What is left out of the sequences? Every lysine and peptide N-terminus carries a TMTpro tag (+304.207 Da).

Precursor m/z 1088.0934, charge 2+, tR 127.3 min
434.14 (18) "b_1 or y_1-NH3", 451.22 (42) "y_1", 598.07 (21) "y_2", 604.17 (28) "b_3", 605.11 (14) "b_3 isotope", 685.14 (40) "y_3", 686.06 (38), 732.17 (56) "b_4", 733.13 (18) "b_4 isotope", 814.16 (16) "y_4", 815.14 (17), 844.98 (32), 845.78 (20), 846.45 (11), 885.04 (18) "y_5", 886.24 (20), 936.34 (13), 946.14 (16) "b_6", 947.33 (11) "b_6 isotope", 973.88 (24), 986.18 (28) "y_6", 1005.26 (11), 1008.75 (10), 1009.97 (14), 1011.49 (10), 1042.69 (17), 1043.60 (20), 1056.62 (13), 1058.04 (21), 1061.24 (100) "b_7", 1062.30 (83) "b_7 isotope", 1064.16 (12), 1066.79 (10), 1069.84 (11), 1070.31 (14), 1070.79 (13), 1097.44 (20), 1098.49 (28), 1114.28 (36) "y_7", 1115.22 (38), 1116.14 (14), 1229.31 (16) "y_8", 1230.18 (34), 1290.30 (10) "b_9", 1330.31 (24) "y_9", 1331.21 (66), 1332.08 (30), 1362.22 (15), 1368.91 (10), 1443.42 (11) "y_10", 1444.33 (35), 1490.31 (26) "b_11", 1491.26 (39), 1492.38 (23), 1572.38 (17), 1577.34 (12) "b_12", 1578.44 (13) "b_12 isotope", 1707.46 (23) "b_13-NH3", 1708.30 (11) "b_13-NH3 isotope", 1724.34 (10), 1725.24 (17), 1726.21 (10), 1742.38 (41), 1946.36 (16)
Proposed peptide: EGLQITDQTAESFK (99%)
Mods: only the fixed ones; Formula: C83[13C]14H157N19[15N]4O32; Calculated monoisotopic mass: 2174.1716 Da; Matched intensity: 46%; Cleavages seen: 11 of 13; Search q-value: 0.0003; Residues whose order the peaks leave open: E1-L3

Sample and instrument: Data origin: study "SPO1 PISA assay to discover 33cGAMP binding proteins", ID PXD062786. Biological source: Bacillus phage SPO1. Experimental condition: material: phage-infected cell lysate; extract: soluble protein after heat treatment (PISA); multiplexed conditions: buffer control, 3′3′-cGAMP 200 µM, 3′3′-cGG 200 µM; heat gradient 48–58 °C. Peptides were generated by digestion with trypsin. Precursors were fragmented using CID; instrument: Orbitrap Eclipse. Fragment m/z values are accurate only to about 0.5.